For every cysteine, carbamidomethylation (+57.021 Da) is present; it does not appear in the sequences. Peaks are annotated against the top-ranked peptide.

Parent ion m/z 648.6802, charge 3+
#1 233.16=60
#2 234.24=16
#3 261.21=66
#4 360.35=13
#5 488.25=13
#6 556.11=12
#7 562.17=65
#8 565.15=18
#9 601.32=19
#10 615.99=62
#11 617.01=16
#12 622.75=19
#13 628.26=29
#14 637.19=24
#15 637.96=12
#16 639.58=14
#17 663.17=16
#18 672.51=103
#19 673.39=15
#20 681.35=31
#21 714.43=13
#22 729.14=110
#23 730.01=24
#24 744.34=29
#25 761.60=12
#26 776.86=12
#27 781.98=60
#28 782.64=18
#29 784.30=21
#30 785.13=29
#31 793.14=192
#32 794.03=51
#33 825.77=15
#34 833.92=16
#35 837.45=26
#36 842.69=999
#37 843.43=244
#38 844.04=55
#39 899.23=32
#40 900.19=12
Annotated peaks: [(233.16, "a2"), (562.17, "y15^3+"), (615.99, "y11^2+"), (672.51, "y12^2+"), (729.14, "y13^2+"), (793.14, "y14^2+"), (842.69, "y15^2+ or b15^2+"), (899.23, "y16^2+")]
Leading candidate: FIVQLLTEVVDHSAMNK (very strong)
Monoisotopic mass: 1943.0186 Da; Share of listed intensity explained: 63%; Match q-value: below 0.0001; Order taken from the database: T7-K17

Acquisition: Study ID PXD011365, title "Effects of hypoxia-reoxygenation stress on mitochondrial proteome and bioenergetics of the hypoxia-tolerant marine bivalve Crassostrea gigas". The sample material stems from Magallana gigas. Conditions of this sample: material: gill mitochondria; extract: phosphoprotein-enriched mitochondrial proteins. Protein cleavage by trypsin. MS2 resolution: low (0.5 m/z tolerance).